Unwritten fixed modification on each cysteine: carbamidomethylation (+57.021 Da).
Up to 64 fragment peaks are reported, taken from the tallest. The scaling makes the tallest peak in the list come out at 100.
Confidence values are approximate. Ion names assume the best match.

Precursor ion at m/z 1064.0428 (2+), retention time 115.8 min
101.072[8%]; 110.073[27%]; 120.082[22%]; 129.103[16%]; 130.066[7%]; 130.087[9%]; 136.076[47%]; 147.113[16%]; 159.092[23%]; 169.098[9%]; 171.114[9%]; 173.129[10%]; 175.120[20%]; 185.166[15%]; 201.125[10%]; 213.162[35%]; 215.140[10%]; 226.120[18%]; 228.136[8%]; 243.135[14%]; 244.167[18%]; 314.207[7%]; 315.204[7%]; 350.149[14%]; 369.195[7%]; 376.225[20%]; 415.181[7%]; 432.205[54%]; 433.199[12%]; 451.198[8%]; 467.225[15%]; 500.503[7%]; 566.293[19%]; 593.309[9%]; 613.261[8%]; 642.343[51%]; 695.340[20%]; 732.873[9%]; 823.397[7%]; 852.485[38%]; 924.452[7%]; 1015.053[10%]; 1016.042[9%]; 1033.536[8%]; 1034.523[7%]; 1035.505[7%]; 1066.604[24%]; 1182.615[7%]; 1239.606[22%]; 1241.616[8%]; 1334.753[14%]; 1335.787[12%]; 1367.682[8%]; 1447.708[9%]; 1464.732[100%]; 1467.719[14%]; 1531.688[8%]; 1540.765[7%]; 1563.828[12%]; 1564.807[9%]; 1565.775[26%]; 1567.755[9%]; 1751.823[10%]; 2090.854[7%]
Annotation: 175.120 [y1], 432.205 [y3], 642.343 [y5], 852.485 [y7], 1182.615 [y10], 1239.606 [y11], 1367.682 [y12], 1464.732 [y13], 732.873 [y13(2+)], 1565.775 [y14], 213.162 [b2], 376.225 [b3], 415.181 [y3-NH3], 1447.708 [y13-NH3], 1467.719 [b13-H2O], 1564.807 [b14-H2O], 185.166 [a2], 226.120 [internal-PQ], 350.149 [internal-YW], 451.198 [internal-YWT], 613.261 [internal-PQGNSE], 101.072 [imm. Q], 136.076 [imm. Y], 159.092 [imm. W]
Top candidate: VLYWTPQGNSEPIPIPCR 99%
Theoretical neutral mass: 2126.0619 Da; Bonds covered: 11 of 17; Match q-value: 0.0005

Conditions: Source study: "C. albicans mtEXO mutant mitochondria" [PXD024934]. Derived from Candida albicans. Experimental condition: material: isolated mitochondria; extract: FASP trypsin digest. Cleavage enzyme: trypsin. Spectra from LTQ Orbitrap Elite, fragmentation method HCD.